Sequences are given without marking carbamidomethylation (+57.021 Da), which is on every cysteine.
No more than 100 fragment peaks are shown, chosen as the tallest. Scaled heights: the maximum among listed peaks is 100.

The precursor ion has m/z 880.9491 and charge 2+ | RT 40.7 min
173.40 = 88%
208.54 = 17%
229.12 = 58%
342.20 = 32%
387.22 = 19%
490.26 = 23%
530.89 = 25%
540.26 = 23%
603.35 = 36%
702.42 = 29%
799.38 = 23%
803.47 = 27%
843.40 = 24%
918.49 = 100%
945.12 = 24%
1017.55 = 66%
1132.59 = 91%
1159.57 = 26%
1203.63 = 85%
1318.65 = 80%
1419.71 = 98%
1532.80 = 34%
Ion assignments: 229.12 b2, 342.20 b3, 490.26 y4, 540.26 b5-H2O, 603.35 y5, 702.42 y6, 803.47 y7, 843.40 b8, 918.49 y8, 1017.55 y9, 1132.59 y10, 1203.63 y11, 1318.65 y12, 1419.71 y13, 1532.80 y14
Best candidate: VELTN(deam)ADVDTVIDSIR
Match probability: 0.99
Mods: deamidation on N5
Chemical formula: C74H125N19O30
Precursor mass error: -0.2 ppm
Intensity explained: 78%
Source protein: Trigger factor (tig, A0A0D8FY46)
Location: 132-147
Protein's organism: Ferrimicrobium acidiphilum
Order taken from the database: V1-E2, D13-R16

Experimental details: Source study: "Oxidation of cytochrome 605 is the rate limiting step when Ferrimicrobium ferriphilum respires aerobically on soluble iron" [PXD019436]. Taxon: Ferrimicrobium acidiphilum DSM 19497. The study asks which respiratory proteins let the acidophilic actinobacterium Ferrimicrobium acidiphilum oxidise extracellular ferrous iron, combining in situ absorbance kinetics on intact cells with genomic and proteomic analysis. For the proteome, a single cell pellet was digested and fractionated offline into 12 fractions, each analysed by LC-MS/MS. Conditions of this sample: strain: DSM 19497; material: cells. Cleaved with trypsin. Instrument and fragmentation method: Orbitrap Fusion, HCD.